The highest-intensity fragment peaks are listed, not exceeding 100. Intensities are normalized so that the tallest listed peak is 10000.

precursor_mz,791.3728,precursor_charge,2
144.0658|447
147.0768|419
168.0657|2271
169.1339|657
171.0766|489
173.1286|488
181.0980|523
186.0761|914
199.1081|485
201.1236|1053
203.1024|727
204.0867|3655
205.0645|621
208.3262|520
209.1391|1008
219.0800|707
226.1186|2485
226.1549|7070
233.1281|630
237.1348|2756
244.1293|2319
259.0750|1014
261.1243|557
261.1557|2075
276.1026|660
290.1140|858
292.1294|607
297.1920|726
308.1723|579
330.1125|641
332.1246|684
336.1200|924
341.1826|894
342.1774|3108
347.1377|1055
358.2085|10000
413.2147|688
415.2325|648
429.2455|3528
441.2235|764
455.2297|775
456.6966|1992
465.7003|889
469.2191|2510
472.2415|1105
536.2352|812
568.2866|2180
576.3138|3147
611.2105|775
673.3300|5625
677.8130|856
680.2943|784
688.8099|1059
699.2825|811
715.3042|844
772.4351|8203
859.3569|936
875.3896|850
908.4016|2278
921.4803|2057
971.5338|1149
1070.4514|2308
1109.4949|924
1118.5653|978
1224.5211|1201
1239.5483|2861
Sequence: DGYQM(ox)AQPVFAPKN - very strong, 99%
Molecular formula: C70H104N18O22S; Calculated mass: 1580.7293 Da; Precursor mass error: +1.1 ppm; Matched intensity: 34%; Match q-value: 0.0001; Taxon: Mus musculus; Precursor neutral mass: 1580.731 Da; Residues whose order the peaks leave open: D1-Y3, A6-Q7, P8-V9, K13-N14
Fragment assignments: y2 at 261.1557, y3 at 358.2085, y4 at 429.2455, y5 at 576.3138, y7 at 772.4351, y9 at 971.5338, y10 at 1118.5653, b3 at 336.1200, b5 at 611.2105, y2-NH3 at 244.1293, y3-NH3 at 341.1826, APK internal at 297.1920, QM(ox)A internal at 347.1377, PVFA internal at 415.2325

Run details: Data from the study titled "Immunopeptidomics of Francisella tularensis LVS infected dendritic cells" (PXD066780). No enzymatic digestion preceded the measurement of these peptides. Instrument = Q Exactive.